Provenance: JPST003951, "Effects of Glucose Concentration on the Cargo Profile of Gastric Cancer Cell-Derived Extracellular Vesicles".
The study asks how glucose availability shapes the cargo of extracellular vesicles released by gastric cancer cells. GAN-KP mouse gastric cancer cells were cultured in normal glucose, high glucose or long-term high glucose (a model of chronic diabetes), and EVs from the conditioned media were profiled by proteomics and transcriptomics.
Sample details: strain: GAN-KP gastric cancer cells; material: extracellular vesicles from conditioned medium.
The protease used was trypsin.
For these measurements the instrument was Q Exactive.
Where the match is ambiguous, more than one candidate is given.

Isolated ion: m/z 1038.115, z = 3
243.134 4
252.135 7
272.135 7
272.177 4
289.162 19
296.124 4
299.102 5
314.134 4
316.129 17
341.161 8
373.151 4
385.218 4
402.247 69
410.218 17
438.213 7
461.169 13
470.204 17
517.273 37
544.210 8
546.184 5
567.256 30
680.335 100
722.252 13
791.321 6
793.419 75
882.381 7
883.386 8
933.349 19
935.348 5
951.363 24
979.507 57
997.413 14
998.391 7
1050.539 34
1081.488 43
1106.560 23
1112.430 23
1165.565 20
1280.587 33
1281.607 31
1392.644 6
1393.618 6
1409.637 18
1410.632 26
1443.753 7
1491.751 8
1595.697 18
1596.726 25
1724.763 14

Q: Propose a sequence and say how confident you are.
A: AASPSEM(ox)TC(cam)PPGWEWEDDAWIYDINR [99%]

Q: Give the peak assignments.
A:
y_2	289.162
y_3	402.247
y_4	517.273
y_5	680.335
y_6	793.419
y_7	979.507
y_8	1050.539
y_9	1165.565
y_10	1280.587
y_11	1409.637
y_12	1595.697
y_13	1724.763
y_17^2+	1081.488
b_8	791.321
b_9	951.363
y_2-17	272.135
y_3-17	385.218
b_9-18	933.349
internal PPG	252.135
internal PSE-18	296.124
internal PSE	314.134
internal WE	316.129
internal PGW	341.161
internal GWE	373.151
internal PPGW	438.213
internal PSEM(ox)	461.169
internal PGWE	470.204
internal WEDD	546.184
internal PPGWE	567.256
internal PSEM(ox)TC(cam)	722.252
y_11 13C	1410.632